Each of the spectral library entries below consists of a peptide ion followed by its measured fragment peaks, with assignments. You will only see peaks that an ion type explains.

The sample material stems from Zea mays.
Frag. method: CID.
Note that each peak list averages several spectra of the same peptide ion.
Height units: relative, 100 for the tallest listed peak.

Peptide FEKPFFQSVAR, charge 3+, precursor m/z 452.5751
245.126 9 internal-PF
246.153 26 y2+
249.122 17 a2+
345.223 28 y3+
363.165 6 internal-FQS
432.249 100 y4+
476.248 22 y8++
520.252 8 internal-PFFQ
520.287 11 internal-KPFF
542.296 9 y5-H2O+
543.279 56 y5-NH3+
560.309 69 y5+
561.305 43 y5+ 13C
621.329 34 a5+
631.311 12 b5-H2O+
649.322 17 b5+
690.350 27 y6-NH3+
707.374 44 y6+
796.393 10 b6+
836.420 6 y7-H2O+
854.437 27 y7+
855.451 19 y7+ 13C
933.464 7 y8-H2O+
934.475 24 y8-NH3+
951.495 96 y8+
ID confidence: very high, 99%

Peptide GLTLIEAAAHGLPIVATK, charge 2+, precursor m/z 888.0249
248.155 22 y2+
254.142 16 b3-H2O+
272.156 28 b3+
319.193 48 y3+
357.247 12 a4+
367.225 30 b4-H2O+
385.238 49 b4+
418.258 37 y4+
470.327 18 a5+
480.310 14 b5-H2O+
498.321 37 b5+
574.318 14 b12++
609.351 14 b6-H2O+
627.363 20 b6+
628.393 100 y6+
639.353 20 y13++
680.383 14 b7-H2O+
698.396 22 b7+
741.482 18 y7+
752.437 23 y15++
769.435 40 b8+
798.497 64 y8+
802.959 20 y16++
840.472 32 b9+
879.007 31 parent-H2O++
935.554 67 y9+
959.515 12 b10-H2O+
1006.595 60 y10+
1007.585 30 y10+ 13C
1034.552 12 b11+
1077.630 40 y11+
1119.647 8 a12+
1147.632 52 b12+
1148.646 55 b12+ 13C
1277.706 31 y13+
ID confidence: very high, 99%

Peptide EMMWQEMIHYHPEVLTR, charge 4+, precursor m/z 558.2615
261.086 7 b2+
357.705 20 y6++
488.310 25 y4+
617.354 23 y5+
632.841 8 y10++
633.333 9 y10++ 13C
714.403 100 y6+
817.892 11 y13-H2O++
818.382 31 y13-NH3++
826.906 28 y13++
851.465 50 y7+
1014.524 13 y8+
1151.575 9 y9+
ID confidence: very high, 99%

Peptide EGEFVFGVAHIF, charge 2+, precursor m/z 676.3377
277.114 4 internal-EF
288.114 2 a3+
298.097 10 b3-H2O+
316.109 19 b3+
322.181 4 y6++
334.133 4 internal-GEF
365.188 7 internal-GVAH
376.182 2 internal-EFV
416.223 12 y3+
433.200 3 internal-GEFV
435.180 10 a4+
445.164 20 b4-H2O+
463.177 18 b4+
487.258 15 y4+
534.248 12 a5+
544.232 12 b5-H2O+
562.243 15 b5+
586.327 7 y5+
643.347 50 y6+
681.316 4 a6+
691.300 4 b6-H2O+
709.308 5 b6+
748.321 3 b7-H2O+
766.331 2 b7+
790.414 100 y7+
865.397 2 b8+
889.481 37 y8+
1036.549 17 y9+
1073.487 3 b10+
1222.606 2 y11+
ID confidence: very high, 99%

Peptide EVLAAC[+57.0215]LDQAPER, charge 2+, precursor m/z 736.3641
229.114 19 b2+
342.190 19 b3+
395.220 24 b4-H2O+
401.214 37 y3+
413.234 37 b4+
484.272 31 b5+
557.254 16 y10-NH3++
600.301 15 y5+
622.299 22 y11++
622.792 11 y11++ 13C
644.297 16 b6+
715.326 72 y6+
716.319 28 y6+ 13C
828.409 41 y7+
988.430 100 y8+
1059.479 63 y9+
1130.509 48 y10+
1243.606 25 y11+
ID confidence: very high, 99%